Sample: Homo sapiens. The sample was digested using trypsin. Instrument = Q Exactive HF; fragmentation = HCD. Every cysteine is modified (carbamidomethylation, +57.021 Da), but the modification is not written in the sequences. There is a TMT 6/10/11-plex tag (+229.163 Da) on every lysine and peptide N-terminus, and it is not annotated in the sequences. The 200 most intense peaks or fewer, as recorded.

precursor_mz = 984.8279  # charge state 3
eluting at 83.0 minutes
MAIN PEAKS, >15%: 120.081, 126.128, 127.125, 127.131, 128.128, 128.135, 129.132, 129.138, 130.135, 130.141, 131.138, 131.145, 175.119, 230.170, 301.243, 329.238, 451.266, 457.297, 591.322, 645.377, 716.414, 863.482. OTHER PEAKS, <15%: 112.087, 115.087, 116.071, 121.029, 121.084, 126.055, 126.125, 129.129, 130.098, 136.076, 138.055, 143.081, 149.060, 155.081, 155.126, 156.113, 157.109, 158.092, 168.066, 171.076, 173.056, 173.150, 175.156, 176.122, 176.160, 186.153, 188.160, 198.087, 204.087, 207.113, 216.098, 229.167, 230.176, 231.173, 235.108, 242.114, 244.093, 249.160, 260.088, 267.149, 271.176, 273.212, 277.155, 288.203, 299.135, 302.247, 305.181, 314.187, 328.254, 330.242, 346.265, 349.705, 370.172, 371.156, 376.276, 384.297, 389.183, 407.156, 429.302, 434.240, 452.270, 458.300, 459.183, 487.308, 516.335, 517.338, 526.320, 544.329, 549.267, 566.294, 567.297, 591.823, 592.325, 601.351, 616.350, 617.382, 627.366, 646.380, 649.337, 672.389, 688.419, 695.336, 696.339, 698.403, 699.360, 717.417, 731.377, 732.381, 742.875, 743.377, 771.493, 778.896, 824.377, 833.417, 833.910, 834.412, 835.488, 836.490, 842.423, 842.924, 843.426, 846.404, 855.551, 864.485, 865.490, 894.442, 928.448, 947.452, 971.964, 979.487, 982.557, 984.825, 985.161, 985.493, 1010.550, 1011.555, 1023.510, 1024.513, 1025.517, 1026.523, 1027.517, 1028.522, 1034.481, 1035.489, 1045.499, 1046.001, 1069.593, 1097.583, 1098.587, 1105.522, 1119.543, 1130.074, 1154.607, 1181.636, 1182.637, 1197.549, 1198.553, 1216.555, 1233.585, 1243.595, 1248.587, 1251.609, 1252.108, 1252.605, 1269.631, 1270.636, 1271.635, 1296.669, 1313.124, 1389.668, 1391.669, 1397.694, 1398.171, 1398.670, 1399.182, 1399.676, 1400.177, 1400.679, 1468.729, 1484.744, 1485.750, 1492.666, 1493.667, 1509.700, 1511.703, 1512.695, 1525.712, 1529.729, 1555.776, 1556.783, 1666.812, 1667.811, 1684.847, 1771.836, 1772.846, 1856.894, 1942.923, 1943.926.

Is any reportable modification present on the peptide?
Nope.

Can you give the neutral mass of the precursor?
Neutral mass: 2951.462 Da; formula: (m/z − 1.00728) × 3.

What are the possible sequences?
VQSTAFFSGDQASTDKEEDYIR 0.99

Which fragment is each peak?
126.128 reporter; 230.170 cleaved tag; 451.266 y3; 120.081 immonium F; 716.414 b5; 175.119 y1; 127.131 reporter; 129.138 reporter; 131.138 reporter; 129.132 reporter; 127.125 reporter; 128.135 reporter; 130.135 reporter; 329.238 b1; 863.482 b6; 128.128 reporter; 457.297 b2; 301.243 a1; 130.141 reporter; 591.322 y7++; 131.145 reporter; 645.377 b4; 591.823 y7++ iso1; 544.329 b3; 1269.631 b10; 1010.550 b7; 1181.636 y7; 566.294 y4; 985.161 parent+++ iso1; 452.270 y3 iso1; 864.485 b6 iso1; 731.377 DKEE internal; 695.336 y5; 1270.636 b10 iso1; 136.076 immonium Y; 717.417 b5 iso1; 835.488 a6; 833.910 y12-NH3++; 617.382 a4; 627.366 b4-H2O; 249.160 YI-CO internal; 842.423 y12++; 1182.637 y7 iso1; 1484.744 y10; 688.419 a5; 646.380 b4 iso1; 698.403 b5-H2O; 1011.555 b7 iso1; 231.173 cleaved tag iso1; 842.924 y12++ iso1; 158.092 y1-NH3; 984.825 parent+++; 271.176 y2-NH3; 985.493 parent+++ iso2; 1097.583 b8; 824.377 y6; 288.203 y2; 429.302 a2; 1397.694 b11; 1252.605 b19++ iso2; 834.412 y12-NH3++ iso1; 742.875 y10++; 1252.108 b19++ iso1; 696.339 y5 iso1; 1485.750 y10 iso1; 516.335 a3; 833.417 y12-H2O++; 458.300 b2 iso1; 1389.668 b21++; 407.156 FSGD internal; 982.557 a7; 732.381 DKEE internal iso1; 487.308 KE internal; 1771.836 b15; 1943.926 y15 iso1; 330.242 b1 iso1; 235.108 FS internal; 1251.609 b19++; 549.267 y4-NH3; 434.240 y3-NH3; 260.088 SGD internal; 1772.846 b15 iso1; 1942.923 y15; 743.377 y10++ iso1; 1666.812 y12-NH3; 157.109 y1-H2O; 198.087 QS-H2O internal; 1296.669 y8; 1098.587 b8 iso1; 216.098 QS internal; 176.122 y1 iso1; 526.320 b3-H2O; 302.247 a1 iso1; 836.490 a6 iso1; 121.084 immonium F iso1; 244.093 DQ internal; 1154.607 b9; 1046.001 y16++ iso1; 277.155 YI internal; 592.325 y7++ iso2; 928.448 y14++; 207.113 FS-CO internal; 699.360 y9++; 173.056 GD internal; 616.350 KEE internal; 1248.587 y20++; 865.490 b6 iso2; 843.426 y12++ iso2; 1468.729 b12; 1045.499 y16++; 112.087 immonium R-NH3; 126.125 reporter; 567.297 y4 iso1; 517.338 a3 iso1; 971.964 y15++; 1271.635 b10 iso2; 1667.811 y12-NH3 iso1; 129.129 reporter; 1069.593 a8

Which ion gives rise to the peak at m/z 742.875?
You are looking at y10++ at m/z 742.875, which corresponds to the last 10 residues (STDKEEDYIR), charge 2+.